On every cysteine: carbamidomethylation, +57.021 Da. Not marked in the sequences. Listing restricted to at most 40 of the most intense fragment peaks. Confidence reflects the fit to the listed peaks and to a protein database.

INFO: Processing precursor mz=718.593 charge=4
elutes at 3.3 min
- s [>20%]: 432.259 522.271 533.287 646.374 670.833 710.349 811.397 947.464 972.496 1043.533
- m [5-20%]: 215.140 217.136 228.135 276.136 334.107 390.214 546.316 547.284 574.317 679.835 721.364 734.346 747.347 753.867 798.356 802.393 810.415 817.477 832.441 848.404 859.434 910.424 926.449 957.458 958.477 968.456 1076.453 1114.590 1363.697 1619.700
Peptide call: VAIAHHLDDAVESFFM[Oxidation]NFTYN[Deamidated]GSLR
P(correct): 90%
Alternative assignments: n/a
Modifications: oxidation on M16 and deamidation on N21
Chemical formula: C129H187N33O40S
Theoretical neutral mass: 2870.3334 Da
Backbone bonds with an ion: 8 of 24
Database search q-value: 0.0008
Residues the ladder does not order: V1-D9, V11-S13, F14-N17, G22-R25
Ion assignments: 432.26 y4; 522.27 b10++; 547.28 y5; 670.83 b13-H2O++; 679.84 b13++; 710.35 y6; 811.40 y7; 957.46 b17++; 958.48 y8; 972.50 b9; 1043.53 b10

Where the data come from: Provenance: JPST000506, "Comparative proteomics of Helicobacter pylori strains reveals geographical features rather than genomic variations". The sample: organism: Helicobacter pylori. The peptides come from proteins digested with trypsin.